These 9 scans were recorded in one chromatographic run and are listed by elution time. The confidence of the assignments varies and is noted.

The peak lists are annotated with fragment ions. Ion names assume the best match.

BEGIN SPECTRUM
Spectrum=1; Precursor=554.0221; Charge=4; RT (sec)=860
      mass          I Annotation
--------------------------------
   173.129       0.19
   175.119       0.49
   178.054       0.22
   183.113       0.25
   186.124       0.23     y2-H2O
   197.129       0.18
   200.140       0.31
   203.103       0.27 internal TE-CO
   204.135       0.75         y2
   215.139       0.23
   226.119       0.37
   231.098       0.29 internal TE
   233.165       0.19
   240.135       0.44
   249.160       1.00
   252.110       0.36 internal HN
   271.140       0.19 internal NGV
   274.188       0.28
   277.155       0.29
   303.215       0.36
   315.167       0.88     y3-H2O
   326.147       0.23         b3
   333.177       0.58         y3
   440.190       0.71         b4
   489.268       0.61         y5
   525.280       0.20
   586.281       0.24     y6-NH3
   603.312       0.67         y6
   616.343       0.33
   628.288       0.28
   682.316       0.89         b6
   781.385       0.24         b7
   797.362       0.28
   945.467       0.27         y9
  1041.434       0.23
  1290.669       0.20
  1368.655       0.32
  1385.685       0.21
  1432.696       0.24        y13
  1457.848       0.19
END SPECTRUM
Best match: STHNLEVTEEKNDLNGVEGK
Match confidence: 90%
Bonds covered: 9 of 19 | Protein's organism: Plasmodium falciparum

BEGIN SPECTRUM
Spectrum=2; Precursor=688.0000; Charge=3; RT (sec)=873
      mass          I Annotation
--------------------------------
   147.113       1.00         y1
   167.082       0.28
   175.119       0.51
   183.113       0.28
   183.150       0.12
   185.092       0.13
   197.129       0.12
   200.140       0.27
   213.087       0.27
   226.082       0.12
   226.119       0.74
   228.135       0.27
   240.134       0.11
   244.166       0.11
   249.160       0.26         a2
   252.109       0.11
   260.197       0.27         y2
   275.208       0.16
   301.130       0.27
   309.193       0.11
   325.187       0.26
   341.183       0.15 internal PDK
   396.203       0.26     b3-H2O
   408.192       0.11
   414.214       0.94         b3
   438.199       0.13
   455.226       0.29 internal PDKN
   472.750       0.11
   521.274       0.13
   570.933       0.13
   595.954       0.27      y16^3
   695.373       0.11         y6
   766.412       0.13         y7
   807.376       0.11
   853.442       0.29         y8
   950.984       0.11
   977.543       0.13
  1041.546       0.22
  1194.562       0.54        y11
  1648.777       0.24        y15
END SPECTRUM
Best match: IYHPDKNPDESANSSFIK
Match confidence: 90%
Bonds covered: 8 of 17 | Protein's organism: Plasmodium falciparum

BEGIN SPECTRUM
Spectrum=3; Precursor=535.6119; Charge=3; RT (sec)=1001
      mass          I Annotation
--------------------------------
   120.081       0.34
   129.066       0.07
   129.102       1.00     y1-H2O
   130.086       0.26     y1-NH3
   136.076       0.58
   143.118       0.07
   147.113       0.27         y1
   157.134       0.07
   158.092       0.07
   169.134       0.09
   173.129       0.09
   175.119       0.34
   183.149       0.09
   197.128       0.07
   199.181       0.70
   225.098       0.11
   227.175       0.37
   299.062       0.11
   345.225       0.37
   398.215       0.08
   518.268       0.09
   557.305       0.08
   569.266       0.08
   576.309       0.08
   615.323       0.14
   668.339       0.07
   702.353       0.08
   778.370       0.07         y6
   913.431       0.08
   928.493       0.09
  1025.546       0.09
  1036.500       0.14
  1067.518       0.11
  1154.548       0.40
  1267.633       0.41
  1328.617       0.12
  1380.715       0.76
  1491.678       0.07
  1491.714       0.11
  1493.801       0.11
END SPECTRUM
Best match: KVGDDIAKETQSWK
Match confidence: 60%

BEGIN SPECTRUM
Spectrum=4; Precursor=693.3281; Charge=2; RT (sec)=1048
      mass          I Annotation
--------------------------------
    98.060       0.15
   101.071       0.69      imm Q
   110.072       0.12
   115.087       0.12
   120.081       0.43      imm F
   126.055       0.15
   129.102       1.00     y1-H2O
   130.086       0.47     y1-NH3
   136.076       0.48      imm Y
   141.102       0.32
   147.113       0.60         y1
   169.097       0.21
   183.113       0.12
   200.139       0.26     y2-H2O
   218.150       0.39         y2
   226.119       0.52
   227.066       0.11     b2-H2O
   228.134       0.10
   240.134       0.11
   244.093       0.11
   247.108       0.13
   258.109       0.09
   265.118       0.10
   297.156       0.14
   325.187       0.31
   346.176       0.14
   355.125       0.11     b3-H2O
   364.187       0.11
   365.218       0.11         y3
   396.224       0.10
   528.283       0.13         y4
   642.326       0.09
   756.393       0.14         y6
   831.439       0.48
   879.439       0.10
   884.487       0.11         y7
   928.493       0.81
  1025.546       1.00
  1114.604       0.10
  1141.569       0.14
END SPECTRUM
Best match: EDQEKLDYFAK
Match confidence: 90%
Bonds covered: 6 of 10 | Protein's organism: Plasmodium falciparum

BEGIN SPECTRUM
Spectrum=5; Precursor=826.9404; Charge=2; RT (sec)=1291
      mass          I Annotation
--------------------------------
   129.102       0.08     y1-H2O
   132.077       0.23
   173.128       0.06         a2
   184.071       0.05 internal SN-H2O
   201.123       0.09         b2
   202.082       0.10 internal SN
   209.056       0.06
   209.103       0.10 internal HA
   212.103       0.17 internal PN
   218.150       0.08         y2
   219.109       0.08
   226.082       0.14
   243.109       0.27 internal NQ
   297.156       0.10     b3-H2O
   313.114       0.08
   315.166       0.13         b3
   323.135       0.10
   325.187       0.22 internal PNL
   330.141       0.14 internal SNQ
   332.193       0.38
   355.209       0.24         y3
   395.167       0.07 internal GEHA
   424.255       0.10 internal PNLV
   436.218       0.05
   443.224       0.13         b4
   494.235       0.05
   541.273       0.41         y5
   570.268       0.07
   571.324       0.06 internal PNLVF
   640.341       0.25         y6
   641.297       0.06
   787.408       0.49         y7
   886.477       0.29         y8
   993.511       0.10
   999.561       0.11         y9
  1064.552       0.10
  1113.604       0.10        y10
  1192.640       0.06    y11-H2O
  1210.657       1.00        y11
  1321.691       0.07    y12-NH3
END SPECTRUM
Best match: LSNQPNLVFVGEHAK
Match confidence: 99%
Bonds covered: 11 of 14 | Protein's organism: Plasmodium falciparum

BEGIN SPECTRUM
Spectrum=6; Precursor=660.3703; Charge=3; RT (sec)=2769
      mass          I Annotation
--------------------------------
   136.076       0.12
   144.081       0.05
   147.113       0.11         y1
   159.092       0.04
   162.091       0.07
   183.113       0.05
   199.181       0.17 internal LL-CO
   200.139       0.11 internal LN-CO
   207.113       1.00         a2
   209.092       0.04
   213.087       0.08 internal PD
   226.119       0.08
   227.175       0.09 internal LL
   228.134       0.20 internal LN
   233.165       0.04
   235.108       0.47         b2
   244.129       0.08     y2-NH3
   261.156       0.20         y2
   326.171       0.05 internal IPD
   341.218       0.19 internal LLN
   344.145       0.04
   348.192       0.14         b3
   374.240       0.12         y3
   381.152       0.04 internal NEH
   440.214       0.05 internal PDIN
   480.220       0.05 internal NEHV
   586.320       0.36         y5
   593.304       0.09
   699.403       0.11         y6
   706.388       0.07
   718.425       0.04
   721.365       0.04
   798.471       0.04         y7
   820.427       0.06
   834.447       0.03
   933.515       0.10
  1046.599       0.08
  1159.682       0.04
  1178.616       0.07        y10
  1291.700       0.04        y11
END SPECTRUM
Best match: SFLLNLLNEHVIPDINK
Match confidence: 99%
Bonds covered: 10 of 16 | Protein's organism: Plasmodium falciparum

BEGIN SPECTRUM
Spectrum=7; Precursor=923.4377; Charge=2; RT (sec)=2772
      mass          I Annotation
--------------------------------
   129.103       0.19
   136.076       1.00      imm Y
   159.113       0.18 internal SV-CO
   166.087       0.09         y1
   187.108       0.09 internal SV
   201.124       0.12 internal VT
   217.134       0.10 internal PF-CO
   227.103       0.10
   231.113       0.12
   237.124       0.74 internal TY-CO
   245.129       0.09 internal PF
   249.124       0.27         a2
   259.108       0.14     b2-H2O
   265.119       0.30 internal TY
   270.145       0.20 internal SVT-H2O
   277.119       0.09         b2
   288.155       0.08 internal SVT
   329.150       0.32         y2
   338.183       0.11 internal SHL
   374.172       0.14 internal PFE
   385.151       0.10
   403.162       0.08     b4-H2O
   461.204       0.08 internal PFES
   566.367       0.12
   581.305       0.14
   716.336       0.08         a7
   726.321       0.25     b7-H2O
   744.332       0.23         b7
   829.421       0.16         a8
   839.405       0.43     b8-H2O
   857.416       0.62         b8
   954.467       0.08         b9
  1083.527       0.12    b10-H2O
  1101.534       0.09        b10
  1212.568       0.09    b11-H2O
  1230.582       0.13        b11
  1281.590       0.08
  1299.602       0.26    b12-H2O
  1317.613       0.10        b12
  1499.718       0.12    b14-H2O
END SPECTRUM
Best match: EFGSVSHLPFESVTYF
Match confidence: 99%
Bonds covered: 9 of 15 | Protein's organism: Plasmodium falciparum

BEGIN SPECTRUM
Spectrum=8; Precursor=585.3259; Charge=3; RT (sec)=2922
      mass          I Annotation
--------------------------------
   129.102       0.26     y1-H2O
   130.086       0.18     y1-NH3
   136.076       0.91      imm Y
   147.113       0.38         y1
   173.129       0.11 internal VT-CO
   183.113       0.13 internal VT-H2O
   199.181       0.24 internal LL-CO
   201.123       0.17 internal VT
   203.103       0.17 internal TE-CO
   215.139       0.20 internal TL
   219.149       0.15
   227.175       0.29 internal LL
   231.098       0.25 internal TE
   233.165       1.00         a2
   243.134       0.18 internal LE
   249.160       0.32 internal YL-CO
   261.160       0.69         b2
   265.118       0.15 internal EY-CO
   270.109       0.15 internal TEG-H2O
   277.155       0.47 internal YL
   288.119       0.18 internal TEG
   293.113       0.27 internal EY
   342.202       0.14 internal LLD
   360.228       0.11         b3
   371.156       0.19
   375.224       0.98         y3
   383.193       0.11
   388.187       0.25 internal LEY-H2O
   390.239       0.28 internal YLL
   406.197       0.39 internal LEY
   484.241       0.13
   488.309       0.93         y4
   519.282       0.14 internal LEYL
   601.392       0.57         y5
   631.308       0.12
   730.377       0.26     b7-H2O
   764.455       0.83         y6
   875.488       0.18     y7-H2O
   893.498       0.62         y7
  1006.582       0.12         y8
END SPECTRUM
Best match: LFVTEGTLEYLLLDK
Match confidence: 99%
Bonds covered: 9 of 14 | Protein's organism: Plasmodium falciparum

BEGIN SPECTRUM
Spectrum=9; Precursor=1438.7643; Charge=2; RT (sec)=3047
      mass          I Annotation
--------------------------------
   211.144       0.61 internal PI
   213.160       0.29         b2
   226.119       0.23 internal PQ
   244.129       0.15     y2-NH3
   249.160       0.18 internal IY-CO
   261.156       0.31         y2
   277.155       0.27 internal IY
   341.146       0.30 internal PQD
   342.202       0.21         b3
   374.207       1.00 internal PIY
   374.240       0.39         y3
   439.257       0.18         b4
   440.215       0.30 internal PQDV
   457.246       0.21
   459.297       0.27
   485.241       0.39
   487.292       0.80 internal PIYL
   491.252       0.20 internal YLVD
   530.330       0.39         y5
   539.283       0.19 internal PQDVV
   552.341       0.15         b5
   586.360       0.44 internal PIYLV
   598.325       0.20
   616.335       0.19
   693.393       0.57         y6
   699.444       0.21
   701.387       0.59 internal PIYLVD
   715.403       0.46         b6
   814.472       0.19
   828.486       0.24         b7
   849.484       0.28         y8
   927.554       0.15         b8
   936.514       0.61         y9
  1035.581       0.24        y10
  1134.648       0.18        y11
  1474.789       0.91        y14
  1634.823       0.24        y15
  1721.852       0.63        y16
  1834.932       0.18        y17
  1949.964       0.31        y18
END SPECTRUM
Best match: LVEPIYLVDISC[Carbamidomethyl]PQDVVSGVYGVLNK
Match confidence: 99%
Bonds covered: 19 of 25 | Protein's organism: Plasmodium falciparum

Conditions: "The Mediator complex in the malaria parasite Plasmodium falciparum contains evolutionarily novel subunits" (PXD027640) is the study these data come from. The sample was prepared from Plasmodium falciparum 3D7. Co-immunoprecipitation of HA-tagged PfMed31 from P. falciparum 3D7 parasites; bound proteins analysed by LC-MS/MS on a Q Exactive. Experimental condition: strain: 3D7; genotype: PfMed31 HA-tagged; treatment: bait: PfMed31-HA. The protease here was trypsin. Tandem mass spectra were obtained on Q Exactive.